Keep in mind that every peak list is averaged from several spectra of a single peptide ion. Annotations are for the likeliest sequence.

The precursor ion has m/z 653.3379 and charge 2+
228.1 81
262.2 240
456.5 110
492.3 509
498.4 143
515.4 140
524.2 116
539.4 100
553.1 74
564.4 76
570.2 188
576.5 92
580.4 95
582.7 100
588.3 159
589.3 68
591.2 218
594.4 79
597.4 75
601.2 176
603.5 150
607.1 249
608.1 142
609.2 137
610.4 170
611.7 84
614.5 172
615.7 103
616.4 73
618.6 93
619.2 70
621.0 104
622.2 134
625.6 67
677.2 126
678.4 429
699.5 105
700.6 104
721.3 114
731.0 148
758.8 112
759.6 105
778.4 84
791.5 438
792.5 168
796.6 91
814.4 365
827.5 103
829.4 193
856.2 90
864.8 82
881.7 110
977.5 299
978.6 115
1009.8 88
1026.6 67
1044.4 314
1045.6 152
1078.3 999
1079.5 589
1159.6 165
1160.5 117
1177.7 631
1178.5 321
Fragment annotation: y2 = 262.2, y4 = 492.3, y5 = 607.1, y6 = 678.4, y7 = 791.5, y8 = 977.5, y9 = 1078.3, y10 = 1177.7, b2 = 228.1, b4 = 515.4, b6 = 699.5, b7 = 814.4, b9 = 1044.4, b10 = 1159.6, b4-NH3 = 498.4, b5-H2O = 610.4, b7-H2O = 796.6, b9-H2O = 1026.6, y7 iso1 = 792.5, y8 iso1 = 978.6, b9 iso1 = 1045.6, y9 iso1 = 1079.5, b10 iso1 = 1160.5, y10 iso1 = 1178.5
Ranked matches: {"KVTWLADTEDK": "99%"}
PTMs: none
Monoisotopic mass: 1304.6612 Da
Explained intensity: 60%
From protein: Probable glutamate--tRNA ligase, cytoplasmic (gus1, O13775)
Species: Schizosaccharomyces pombe
Order not fixed by the main ion series: T8-E9

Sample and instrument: Species: Schizosaccharomyces pombe. Peptide fragmentation: CID. Low-resolution MS/MS; allow 0.5 m/z on fragment masses.